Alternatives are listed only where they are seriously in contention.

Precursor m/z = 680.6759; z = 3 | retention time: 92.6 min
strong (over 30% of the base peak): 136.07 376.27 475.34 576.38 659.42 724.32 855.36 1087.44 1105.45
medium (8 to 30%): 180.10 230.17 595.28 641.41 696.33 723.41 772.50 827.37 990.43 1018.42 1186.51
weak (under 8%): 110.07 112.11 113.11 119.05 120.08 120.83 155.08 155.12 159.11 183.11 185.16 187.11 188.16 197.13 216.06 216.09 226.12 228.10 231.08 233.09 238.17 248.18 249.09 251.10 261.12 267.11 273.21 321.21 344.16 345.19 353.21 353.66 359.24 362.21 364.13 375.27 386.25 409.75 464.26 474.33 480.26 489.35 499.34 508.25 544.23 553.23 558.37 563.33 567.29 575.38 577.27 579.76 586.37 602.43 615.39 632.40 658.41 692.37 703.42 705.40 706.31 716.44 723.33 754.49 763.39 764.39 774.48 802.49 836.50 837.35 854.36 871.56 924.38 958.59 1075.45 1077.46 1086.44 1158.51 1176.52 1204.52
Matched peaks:
136.07,Imm-Y
159.11,internal-SV-CO
187.11,internal-SV
230.17,cleaved tag
231.08,internal-M(ox)T-H2O
233.09,internal-YS-H2O
238.17,y2^2
249.09,internal-M(ox)T
251.10,internal-YS
261.12,internal-IM(ox)
345.19,b1
353.21,y4-H2O^2
359.24,y1-NH3
362.21,y4^2
376.27,y1
409.75,y5-H2O^2
475.34,y2
480.26,a2
508.25,b2
558.37,y3-H2O
567.29,a3
576.38,y3
577.27,b3-H2O
595.28,b3
659.42,y4-CH4SO
696.33,a4
705.40,y4-H2O
706.31,b4-H2O
723.41,y4
724.32,b4
772.50,y5-CH4SO
827.37,a5
836.50,y5
837.35,b5-H2O
855.36,b5
871.56,y6-CH4SO
958.59,y7-CH4SO
990.43,a6
1018.42,b6
1077.46,a7
1087.44,b7-H2O
1105.45,b7
1176.52,a8
1186.51,b8-H2O
1204.52,b8
Top candidate: (tmt)-DYSEMYSVIM(ox)TVK(tmt), confident
PTMs: a TMT 6/10/11-plex tag on the N-terminus, oxidation on M10 and a TMT 6/10/11-plex tag on K13
Formula: C85[13C]8H148N16[15N]2O28S2
Monoisotopic mass: 2039.0361 Da
Mass error: -14.8 ppm
Explained intensity: 83%
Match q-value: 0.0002
Protein's organism: Mus musculus
Measured neutral mass: 2039.006 Da

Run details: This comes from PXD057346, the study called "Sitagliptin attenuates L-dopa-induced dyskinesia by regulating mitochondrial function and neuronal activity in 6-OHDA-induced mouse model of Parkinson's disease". Derived from Mus musculus. Enzyme: trypsin. Acquired on Orbitrap Exploris 240 with HCD.